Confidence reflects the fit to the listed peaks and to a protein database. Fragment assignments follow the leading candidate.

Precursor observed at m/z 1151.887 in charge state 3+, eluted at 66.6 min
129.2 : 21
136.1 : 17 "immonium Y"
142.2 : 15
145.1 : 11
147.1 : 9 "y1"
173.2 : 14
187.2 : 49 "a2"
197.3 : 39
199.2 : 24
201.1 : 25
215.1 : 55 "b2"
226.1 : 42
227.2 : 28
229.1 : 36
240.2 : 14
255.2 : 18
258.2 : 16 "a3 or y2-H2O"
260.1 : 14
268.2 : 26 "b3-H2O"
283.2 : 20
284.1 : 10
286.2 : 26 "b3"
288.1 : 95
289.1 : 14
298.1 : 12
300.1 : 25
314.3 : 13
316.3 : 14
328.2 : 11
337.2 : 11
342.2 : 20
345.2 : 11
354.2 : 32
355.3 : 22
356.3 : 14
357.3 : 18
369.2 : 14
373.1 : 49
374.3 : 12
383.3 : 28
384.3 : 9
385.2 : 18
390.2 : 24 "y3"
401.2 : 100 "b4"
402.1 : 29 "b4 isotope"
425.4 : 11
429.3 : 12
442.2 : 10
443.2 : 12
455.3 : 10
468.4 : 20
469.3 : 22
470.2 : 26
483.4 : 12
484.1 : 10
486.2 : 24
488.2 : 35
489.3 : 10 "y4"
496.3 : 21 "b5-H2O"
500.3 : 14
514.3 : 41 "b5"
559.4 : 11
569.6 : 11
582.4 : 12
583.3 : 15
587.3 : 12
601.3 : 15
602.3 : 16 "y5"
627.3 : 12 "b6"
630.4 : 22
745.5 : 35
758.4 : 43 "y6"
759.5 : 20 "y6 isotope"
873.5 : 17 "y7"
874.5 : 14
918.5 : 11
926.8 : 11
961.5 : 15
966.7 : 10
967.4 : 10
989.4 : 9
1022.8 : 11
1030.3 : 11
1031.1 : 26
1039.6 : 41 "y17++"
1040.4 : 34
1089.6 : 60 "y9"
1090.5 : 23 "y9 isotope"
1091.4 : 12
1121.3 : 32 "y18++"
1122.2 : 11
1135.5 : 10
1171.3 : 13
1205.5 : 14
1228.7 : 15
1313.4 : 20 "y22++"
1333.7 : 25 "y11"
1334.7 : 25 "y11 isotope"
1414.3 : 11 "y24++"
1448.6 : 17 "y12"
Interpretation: ITADLLSN[+0.9840]GIDVYPQKEFDEDSEDRLVNEK
Chance of being right: 45%
Other contenders: ITADLLSNGIDVYPQ[+0.9840]KEFDEDSEDRLVNEK (35%); ITADLLSNGIDVYPQKEFDEDSEDR[+0.9840]LVNEK (10%)

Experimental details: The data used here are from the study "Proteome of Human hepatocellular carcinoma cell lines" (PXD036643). This one is from Homo sapiens. The sample: run type: fraction series; strain: HCCLM3; material: cultured cells; health: hepatocellular carcinoma; medium: DMEM with 10% fetal bovine serum; extract: whole-cell lysate tryptic peptides, high-pH reversed-phase fractionated; fraction: 3. Proteolysis was carried out with trypsin. Peptides were fragmented with HCD and the spectra were recorded on Q Exactive HF. Fragments were measured at unit resolution, so match them within 0.5 m/z.